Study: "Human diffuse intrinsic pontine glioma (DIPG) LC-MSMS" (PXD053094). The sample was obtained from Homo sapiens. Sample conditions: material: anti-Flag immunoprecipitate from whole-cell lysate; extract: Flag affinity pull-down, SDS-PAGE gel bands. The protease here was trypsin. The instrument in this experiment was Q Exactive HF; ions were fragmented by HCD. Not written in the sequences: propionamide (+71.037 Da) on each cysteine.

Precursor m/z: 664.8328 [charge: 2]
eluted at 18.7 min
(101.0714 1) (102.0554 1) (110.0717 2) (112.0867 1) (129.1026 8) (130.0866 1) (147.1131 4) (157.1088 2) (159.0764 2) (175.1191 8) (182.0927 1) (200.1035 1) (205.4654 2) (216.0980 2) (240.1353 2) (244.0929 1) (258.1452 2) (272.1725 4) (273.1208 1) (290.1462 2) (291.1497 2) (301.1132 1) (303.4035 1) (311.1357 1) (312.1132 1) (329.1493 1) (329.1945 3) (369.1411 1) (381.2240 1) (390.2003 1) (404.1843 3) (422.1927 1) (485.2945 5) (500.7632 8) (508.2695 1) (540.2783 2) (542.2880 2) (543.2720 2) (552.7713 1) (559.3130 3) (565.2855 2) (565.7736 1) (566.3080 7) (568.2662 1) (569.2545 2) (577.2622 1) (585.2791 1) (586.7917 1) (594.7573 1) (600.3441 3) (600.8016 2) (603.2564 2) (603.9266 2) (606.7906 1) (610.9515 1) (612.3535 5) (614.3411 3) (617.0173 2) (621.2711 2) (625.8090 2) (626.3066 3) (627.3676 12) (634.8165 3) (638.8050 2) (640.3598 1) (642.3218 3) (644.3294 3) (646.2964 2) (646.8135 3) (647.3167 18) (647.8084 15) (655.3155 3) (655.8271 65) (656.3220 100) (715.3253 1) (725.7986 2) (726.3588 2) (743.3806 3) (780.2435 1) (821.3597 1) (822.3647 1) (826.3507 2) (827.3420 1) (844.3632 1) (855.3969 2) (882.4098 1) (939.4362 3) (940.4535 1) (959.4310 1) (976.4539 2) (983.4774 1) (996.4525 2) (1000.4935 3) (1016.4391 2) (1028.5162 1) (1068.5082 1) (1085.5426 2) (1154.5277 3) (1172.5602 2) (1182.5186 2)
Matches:
  QAEKEEERGPR (almost certain, 99%)
Modifications: none; Formula: C53H89N19O21; Monoisotopic mass: 1327.6480 Da; Mass error: +2.3 ppm; Bonds covered: 9 of 10; Species: Homo sapiens
Fragment annotation:
mz,ion
175.1191,y1
272.1725,y2
329.1945,y3
485.2945,y4
614.3411,y5
743.3806,y6
500.7632,y8^2
565.2855,y9^2
600.8016,y10^2
200.1035,b2
329.1493,b3
715.3253,b6
844.3632,b7
157.1088,y1-H2O
726.3588,y6-NH3
855.3969,y7-NH3
182.0927,b2-H2O
311.1357,b3-H2O
568.2662,b5-H2O
569.2545,b5-NH3
826.3507,b7-H2O
827.3420,b7-NH3
101.0714,a1
655.8271,parent-H2O^2
656.3220,parent-NH3^2
240.1353,internal-EK-H2O
258.1452,internal-EK
102.0554,imm E
112.0867,imm R-NH3